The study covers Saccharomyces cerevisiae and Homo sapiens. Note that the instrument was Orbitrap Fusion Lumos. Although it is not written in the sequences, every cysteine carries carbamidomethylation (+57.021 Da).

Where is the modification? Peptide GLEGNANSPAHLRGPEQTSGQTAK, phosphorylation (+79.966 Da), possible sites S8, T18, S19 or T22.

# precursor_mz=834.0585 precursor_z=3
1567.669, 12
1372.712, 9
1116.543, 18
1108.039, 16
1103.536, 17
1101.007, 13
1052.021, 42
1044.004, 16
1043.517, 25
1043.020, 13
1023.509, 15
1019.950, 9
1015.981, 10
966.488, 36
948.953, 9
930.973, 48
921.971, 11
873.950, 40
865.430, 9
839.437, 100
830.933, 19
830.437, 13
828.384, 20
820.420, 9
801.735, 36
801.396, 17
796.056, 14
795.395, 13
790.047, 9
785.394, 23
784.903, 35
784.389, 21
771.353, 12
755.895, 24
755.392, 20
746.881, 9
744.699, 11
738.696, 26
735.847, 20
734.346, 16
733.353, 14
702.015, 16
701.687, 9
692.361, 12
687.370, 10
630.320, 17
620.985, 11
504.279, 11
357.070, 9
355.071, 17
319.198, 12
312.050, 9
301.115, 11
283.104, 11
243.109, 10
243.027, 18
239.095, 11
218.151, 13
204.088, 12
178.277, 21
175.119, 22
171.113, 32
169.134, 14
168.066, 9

There is a fit between y14 2+ at 755.392, y16 2+ at 839.437 and y11 at 1103.536 and S8, and none between y14 2+ at 755.392, y16 2+ at 839.437 and y11 at 1103.536 and T18. A fit to y14 2+ at 755.392, y16 2+ at 839.437 and y11 at 1103.536 is obtained with S8 and not with S19. Looking at y14 2+ at 755.392, y16 2+ at 839.437 and y11 at 1103.536, the match is with S8, not with T22. With the modification at S8, the peptide reads GLEGNANS[Phospho]PAHLRGPEQTSGQTAK.

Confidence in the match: confident, 99%
Fragment ions: b2 at 171.11 | y2 at 218.15 | internal-GNA at 243.11 | internal-EGN-H2O at 283.10 | internal-EGN at 301.12 | y3 at 319.20 | y5 at 504.28 | y12 2+ at 630.32 | y7 at 692.36 | y21 3+ at 734.35 | y14-NH3 2+ at 746.88 | y14 2+ at 755.39 | y14 2+ 13C at 755.90 | p-H3PO4 3+ at 801.40 | p-H3PO4 3+ 13C at 801.74 | y8 at 820.42 | p-NH3 3+ at 828.38 | y16-H2O 2+ at 830.44 | y16-NH3 2+ at 830.93 | y16 2+ at 839.44 | y17-H3PO4 2+ at 873.95 | y18-H3PO4 2+ at 930.97 | y19-H3PO4 2+ at 966.49 | y20-H3PO4 2+ at 1023.51 | y21-H3PO4 2+ at 1052.02 | y21 2+ at 1101.01 | y11 at 1103.54 | y22-H3PO4 2+ at 1116.54 | y13 at 1372.71